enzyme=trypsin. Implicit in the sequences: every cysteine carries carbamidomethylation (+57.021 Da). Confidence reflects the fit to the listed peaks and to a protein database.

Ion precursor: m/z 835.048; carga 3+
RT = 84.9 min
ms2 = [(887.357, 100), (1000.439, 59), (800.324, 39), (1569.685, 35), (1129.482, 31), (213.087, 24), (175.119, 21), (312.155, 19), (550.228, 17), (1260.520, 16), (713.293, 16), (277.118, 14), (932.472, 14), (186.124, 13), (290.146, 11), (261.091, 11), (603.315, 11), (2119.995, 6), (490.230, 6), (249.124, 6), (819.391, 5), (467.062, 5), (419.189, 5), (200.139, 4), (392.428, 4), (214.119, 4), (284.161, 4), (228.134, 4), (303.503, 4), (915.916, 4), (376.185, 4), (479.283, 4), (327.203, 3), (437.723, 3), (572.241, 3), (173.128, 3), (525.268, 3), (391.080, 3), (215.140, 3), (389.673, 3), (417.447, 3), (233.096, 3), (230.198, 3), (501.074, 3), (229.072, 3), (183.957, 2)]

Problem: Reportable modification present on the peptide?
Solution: Modifications to report: none.

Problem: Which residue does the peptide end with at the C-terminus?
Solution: Arginine (R).

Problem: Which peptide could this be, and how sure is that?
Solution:
1. FEVNISELPDVMEISSYMEDR (confident, 99%)

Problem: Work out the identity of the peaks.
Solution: [(175.119, "y1"), (290.146, "y2"), (419.189, "y3"), (550.228, "y4"), (713.293, "y5"), (800.324, "y6"), (887.357, "y7"), (1000.439, "y8"), (1129.482, "y9"), (1260.520, "y10"), (277.118, "b2"), (376.185, "b3"), (490.230, "b4"), (603.315, "b5"), (819.391, "b7"), (932.472, "b8"), (249.124, "a2"), (186.124, "internal VN-28"), (200.139, "internal NI-28"), (213.087, "internal PD"), (214.119, "internal VN"), (228.134, "internal NI"), (233.096, "internal ME-28"), (261.091, "internal ME"), (312.155, "internal PDV"), (327.203, "internal VNI"), (572.241, "internal PDVME")]

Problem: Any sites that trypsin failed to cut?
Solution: No missed cleavages.

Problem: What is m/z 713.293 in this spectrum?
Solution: m/z: 713.293 | Ion: y5 | Description: the last 5 residues (YMEDR), charge 1+

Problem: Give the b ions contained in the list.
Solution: b2, b3, b4, b5, b7 and b8.

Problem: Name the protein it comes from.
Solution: RNA helicase (G4V6L7), residues 406 to 426.